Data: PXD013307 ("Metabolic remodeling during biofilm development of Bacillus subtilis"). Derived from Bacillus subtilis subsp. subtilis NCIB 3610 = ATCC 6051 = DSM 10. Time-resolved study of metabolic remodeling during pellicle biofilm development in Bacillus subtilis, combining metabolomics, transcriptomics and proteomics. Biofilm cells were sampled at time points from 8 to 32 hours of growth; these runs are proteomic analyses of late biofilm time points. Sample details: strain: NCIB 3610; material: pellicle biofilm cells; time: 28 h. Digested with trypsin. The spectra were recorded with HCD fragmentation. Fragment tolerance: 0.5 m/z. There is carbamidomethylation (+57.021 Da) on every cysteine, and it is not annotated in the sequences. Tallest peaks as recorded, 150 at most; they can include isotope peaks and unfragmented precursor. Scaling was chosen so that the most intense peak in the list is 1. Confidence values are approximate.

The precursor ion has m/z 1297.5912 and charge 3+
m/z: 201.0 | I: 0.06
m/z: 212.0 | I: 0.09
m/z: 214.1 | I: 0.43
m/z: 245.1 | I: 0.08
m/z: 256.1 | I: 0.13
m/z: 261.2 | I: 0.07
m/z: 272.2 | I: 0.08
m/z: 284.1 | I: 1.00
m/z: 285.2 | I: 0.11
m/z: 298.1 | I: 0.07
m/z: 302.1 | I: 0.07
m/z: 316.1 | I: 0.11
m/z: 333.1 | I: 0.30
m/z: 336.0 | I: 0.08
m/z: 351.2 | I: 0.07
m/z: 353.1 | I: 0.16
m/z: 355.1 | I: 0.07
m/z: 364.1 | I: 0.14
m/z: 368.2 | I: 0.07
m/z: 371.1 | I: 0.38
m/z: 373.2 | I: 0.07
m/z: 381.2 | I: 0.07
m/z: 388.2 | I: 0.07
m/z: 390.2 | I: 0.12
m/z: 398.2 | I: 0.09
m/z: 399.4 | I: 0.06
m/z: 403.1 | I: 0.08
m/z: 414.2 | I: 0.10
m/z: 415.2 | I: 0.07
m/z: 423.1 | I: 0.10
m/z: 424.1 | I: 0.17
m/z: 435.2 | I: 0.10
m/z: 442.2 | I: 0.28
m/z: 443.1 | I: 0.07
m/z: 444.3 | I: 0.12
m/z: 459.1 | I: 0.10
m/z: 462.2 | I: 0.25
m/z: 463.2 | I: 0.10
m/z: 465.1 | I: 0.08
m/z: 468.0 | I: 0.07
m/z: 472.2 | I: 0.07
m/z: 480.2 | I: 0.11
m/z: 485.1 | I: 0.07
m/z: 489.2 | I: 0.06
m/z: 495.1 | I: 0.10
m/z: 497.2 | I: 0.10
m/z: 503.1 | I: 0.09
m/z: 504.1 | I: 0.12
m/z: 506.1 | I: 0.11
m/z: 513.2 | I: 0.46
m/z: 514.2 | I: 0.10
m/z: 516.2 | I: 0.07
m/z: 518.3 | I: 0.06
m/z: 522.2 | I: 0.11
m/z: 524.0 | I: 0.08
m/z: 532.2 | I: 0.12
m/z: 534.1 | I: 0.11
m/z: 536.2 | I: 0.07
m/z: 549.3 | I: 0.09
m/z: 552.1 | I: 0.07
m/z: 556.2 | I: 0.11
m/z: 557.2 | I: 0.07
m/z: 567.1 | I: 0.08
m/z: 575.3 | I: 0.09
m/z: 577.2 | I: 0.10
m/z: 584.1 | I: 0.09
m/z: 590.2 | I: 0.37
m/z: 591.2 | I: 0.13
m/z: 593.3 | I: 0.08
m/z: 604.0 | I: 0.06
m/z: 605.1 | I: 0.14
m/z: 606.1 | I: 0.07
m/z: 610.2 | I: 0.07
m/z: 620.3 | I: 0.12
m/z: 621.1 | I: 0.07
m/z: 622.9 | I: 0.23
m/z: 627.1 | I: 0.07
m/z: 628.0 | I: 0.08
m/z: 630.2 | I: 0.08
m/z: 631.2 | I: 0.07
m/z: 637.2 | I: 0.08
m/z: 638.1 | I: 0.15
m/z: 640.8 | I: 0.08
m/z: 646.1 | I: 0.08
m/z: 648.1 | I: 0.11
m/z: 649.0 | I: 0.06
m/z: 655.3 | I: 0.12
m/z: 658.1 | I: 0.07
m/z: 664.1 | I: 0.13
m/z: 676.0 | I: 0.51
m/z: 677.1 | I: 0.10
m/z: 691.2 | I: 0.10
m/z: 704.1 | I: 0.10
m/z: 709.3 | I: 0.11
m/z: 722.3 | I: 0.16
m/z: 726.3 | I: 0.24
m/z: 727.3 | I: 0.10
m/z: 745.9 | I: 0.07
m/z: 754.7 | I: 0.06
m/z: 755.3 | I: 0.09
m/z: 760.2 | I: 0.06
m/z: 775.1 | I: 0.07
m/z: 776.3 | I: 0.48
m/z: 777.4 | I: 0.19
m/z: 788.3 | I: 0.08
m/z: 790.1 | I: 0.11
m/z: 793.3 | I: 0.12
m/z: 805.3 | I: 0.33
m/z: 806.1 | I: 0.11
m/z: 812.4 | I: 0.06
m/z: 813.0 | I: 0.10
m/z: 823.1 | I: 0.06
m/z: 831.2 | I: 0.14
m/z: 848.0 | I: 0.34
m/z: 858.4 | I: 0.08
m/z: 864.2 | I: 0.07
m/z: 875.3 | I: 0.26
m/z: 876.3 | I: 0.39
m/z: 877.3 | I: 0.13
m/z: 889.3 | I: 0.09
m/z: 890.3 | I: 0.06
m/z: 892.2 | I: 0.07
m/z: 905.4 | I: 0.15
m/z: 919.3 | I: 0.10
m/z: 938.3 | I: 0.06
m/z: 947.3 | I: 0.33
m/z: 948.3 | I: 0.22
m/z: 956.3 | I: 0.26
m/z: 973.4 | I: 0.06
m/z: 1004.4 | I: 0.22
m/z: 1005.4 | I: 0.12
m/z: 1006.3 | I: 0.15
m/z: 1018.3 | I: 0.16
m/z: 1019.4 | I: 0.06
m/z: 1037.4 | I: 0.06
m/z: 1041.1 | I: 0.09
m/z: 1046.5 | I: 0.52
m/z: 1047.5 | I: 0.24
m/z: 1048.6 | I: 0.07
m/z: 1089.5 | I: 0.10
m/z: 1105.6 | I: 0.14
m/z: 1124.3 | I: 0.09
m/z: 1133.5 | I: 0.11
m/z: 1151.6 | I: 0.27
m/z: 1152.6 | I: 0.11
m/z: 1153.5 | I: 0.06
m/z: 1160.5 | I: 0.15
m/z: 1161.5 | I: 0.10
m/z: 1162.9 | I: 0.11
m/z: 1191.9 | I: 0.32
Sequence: VNPGESAAYEAAVSYGDEAVTDADEVEFEVWKEGEK (99%)
Chemical formula: C170H248N40O65
Explained intensity: 30%
Bonds covered: 20 of 35
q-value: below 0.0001
Measured neutral mass: 3889.752 Da
Fragment annotation: y3 (333.1) | y4 (462.2) | y5 (590.2) | y6 (776.3) | y7 (875.3) | y8 (1004.4) | y9 (1151.6) | y14++ (848.0) | y18++ (1041.1) | y19++ (1105.6) | y20++ (1162.9) | b2 (214.1) | b4 (368.2) | b5 (497.2) | b7 (655.3) | b8 (726.3) | b9 (889.3) | b10 (1018.3) | b11 (1089.5) | b12 (1160.5) | y3-NH3 (316.1) | y9-H2O (1133.5) | b5-NH3 (480.2) | b8-NH3 (709.3) | a6 (556.2) | b24++ or y21++ (1191.9) | y4 M+1 (463.2) | y5 M+1 (591.2) | b8 M+1 (727.3) | y6 M+1 (777.4) | b9 M+1 (890.3) | y8 M+1 (1005.4) | b10 M+1 (1019.4) | y9 M+1 (1152.6) | b12 M+1 (1161.5)